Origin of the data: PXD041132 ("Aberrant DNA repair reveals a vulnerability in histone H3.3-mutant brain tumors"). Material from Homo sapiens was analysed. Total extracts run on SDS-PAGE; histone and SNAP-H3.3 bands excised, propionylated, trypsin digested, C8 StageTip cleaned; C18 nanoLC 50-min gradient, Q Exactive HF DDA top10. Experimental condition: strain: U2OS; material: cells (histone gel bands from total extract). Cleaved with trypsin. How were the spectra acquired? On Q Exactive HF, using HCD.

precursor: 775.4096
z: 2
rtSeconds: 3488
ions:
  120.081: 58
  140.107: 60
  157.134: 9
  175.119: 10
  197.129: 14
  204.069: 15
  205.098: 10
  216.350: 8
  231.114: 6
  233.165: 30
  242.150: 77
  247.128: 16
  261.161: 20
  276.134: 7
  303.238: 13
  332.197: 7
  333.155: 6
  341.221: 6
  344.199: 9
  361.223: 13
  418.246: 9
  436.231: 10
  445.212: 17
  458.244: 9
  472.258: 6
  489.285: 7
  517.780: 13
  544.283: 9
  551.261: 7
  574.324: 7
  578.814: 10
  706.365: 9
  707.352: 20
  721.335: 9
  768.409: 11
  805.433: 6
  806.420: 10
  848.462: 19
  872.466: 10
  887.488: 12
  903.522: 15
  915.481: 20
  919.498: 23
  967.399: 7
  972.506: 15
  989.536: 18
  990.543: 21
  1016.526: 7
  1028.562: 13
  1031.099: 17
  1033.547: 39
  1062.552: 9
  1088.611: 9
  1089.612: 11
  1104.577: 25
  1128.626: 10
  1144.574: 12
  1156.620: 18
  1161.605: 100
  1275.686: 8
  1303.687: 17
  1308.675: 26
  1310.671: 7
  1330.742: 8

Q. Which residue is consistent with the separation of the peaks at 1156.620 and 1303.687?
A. gap=147.067; residue=phenylalanine (F); residue mass=147.068

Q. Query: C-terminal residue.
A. D, that is, aspartate.

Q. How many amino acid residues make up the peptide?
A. Peptide length = 14 residues.

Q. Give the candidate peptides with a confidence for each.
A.
1) GALFGANANRK(prop)FLD	0.90

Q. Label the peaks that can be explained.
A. {"1161.605": "y10", "242.150": "b3", "120.081": "immonium F", "1033.547": "y8", "233.165": "internal-LF-CO", "1308.675": "y11", "1104.577": "y9", "919.498": "y7", "261.161": "internal-LF", "848.462": "y6", "1156.620": "b11", "1303.687": "b12", "247.128": "y2", "972.506": "b10", "1144.574": "y10-NH3", "578.814": "b11++", "1128.626": "a11", "205.098": "internal-FG", "544.283": "y9-NH3++", "1275.686": "a12", "332.197": "internal-K(prop)F", "276.134": "internal-FGA"}

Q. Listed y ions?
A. y2, y6, y7, y8, y9, y10 and y11.